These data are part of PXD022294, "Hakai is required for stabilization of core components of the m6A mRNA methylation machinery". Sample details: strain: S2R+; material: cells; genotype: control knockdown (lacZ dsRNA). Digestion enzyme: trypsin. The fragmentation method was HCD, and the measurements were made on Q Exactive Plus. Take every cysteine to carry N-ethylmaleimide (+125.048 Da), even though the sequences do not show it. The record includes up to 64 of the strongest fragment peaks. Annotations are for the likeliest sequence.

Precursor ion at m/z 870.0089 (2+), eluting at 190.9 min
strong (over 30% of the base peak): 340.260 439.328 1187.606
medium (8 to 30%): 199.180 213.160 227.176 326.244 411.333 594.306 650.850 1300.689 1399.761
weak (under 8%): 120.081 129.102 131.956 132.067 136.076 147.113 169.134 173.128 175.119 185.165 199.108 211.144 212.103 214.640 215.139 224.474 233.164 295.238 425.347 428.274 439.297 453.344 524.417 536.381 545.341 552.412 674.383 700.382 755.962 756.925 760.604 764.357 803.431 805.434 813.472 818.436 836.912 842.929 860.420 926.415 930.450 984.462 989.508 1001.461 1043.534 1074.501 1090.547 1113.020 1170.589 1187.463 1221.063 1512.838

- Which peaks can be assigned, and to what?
  175.119: y1 | 545.341: y4 | 674.383: y5 | 803.431: y6 | 989.508: y7 | 1090.547: y8 | 1187.606: y9 | 594.306: y9^2 | 1300.689: y10 | 650.850: y10^2 | 1399.761: y11 | 700.382: y11^2 | 1512.838: y12 | 756.925: y12^2 | 813.472: y13^2 | 227.176: b2 | 340.260: b3 | 439.328: b4 | 552.412: b5 | 1170.589: y9-NH3 | 199.180: a2 | 411.333: a4 | 524.417: a5 | 185.165: internal-IV-CO | 199.108: internal-PT | 211.144: internal-IP | 213.160: internal-IV | 326.244: internal-LIV

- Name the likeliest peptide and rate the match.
  LLIVIPTWEEKLER
Est. probability: 0.99
Lower-ranked matches: -

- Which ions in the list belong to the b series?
  b2, b3, b4 and b5.

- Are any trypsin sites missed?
  Missed after K11; count 1.